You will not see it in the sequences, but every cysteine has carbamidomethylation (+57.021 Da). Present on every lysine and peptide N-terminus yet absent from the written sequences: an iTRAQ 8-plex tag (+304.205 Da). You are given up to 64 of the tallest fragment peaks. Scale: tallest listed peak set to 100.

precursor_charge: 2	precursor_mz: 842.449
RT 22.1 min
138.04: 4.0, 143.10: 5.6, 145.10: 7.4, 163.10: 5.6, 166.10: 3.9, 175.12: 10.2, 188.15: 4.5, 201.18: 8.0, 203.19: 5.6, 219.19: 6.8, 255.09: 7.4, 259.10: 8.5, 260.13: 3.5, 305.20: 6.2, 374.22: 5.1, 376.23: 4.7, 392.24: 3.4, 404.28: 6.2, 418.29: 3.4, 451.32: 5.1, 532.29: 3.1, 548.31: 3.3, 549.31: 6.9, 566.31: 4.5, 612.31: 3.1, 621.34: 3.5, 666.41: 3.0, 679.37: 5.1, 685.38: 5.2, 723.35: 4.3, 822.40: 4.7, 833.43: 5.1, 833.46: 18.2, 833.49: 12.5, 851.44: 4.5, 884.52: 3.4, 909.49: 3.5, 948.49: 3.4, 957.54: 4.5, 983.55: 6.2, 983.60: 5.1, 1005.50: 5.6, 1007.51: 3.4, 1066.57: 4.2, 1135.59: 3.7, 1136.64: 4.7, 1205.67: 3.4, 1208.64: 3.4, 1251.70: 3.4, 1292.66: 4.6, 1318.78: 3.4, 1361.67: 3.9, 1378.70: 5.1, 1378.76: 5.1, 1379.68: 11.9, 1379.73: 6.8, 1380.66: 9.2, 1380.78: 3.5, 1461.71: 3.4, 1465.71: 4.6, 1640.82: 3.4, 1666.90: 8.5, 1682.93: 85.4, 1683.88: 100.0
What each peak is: y1 175.12; b1 392.24; y4-NH3 532.29; y4 549.31; b3 566.31; b6-H2O 833.43; y7 833.46; b6 851.44; y8 948.49; y9 1005.50; b9 1135.59; y12 1292.66; b11-NH3 1378.70
Proposed peptide: SSSIGN(deam)GVQFLNR 99%
PTMs: deamidation on N6 | Molecular formula: C65[13C]7H118N21[15N]O24 | Bond coverage: 7 of 12 | Measured neutral mass: 1682.883 Da

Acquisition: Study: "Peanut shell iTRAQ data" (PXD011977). Sample organism: Arachis hypogaea. Recorded for this sample: run type: fraction series; material: shell; extract: high-pH reversed-phase peptide fraction; itraq channels: mixed treatment conditions. Peptides were generated by digestion with trypsin. For these measurements the instrument was TripleTOF 5600.